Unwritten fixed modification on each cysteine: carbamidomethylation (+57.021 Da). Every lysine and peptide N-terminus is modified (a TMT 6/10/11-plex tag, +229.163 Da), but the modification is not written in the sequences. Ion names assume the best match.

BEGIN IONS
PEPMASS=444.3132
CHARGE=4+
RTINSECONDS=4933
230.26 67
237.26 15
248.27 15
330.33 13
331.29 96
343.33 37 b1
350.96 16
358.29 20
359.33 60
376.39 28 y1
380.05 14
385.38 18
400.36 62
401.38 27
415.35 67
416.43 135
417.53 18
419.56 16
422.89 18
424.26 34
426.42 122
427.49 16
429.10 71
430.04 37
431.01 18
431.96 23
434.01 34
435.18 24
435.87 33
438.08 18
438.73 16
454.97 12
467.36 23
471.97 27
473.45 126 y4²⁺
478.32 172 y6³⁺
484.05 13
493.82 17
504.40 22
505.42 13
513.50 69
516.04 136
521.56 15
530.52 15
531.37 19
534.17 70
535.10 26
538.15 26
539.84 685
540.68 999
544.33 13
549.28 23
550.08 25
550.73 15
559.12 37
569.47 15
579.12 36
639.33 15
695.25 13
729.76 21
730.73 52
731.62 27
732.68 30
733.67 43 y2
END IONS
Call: IKEIVKK, probability 75%; alternatively LKEIVKK, probability 10%
Neutral mass: 1773.224 Da

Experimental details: The sample was obtained from Homo sapiens. Cleaved with trypsin. These are CID spectra acquired on Orbitrap Fusion Lumos. Fragment m/z values are accurate only to about 0.5.